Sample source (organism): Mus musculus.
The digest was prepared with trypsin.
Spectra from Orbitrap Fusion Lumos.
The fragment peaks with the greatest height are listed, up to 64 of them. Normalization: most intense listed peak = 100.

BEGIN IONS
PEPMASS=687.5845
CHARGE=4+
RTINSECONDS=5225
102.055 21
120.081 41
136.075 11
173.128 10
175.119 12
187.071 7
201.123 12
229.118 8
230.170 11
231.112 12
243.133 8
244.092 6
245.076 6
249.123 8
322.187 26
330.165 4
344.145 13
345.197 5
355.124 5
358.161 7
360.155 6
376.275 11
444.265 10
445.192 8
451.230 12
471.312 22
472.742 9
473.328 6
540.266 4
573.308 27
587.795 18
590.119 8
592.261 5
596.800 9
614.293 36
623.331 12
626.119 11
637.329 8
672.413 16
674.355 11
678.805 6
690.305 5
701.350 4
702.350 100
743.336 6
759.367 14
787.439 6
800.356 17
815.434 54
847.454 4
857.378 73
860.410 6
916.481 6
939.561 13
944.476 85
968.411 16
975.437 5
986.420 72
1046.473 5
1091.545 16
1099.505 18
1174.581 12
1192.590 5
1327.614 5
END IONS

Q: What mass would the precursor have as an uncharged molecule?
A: The expression (m/z − 1.00728) × 4 evaluates to 2746.309 Da.

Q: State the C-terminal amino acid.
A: R, arginine.

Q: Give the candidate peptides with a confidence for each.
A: {"[+229.1629]-DVEELEFTVEDLIEGGEYEFR": "99%"}

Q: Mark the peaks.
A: 702.350 -> b(4); 944.476 -> b(6); 857.378 -> y(7); 986.420 -> y(8); 815.434 -> b(5); 120.081 -> imm. F; 614.293 -> y(4); 573.308 -> b(3); 322.187 -> y(2); 102.055 -> imm. E; 1099.505 -> y(9); 800.356 -> y(6); 968.411 -> y(8)-18; 1091.545 -> b(7); 344.145 -> int VED; 451.230 -> y(3); 231.112 -> int FT-18; 201.123 -> int TV; 175.119 -> y(1); 1174.581 -> b(8)-18; 230.170 -> tag ion; 674.355 -> a(4); 136.075 -> imm. Y; 173.128 -> int TV-28; 444.265 -> b(2); 445.192 -> int TVED; 243.133 -> int EL; 229.118 -> int VE; 249.123 -> int FT; 187.071 -> int EG; 358.161 -> int VEE; 787.439 -> a(5); 743.336 -> y(5); 244.092 -> int EGG; 916.481 -> a(6); 245.076 -> int ED; 1192.590 -> b(8); 345.197 -> b(1); 1327.614 -> y(11); 330.165 -> int TVE

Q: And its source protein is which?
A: Titin (Ttn, A2ASS6), residues 17859 to 17879.

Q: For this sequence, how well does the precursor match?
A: Expected m/z 687.5839; deviation +0.9 ppm.

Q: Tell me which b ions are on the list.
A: b1, b2, b3, b4, b5, b6, b7 and b8.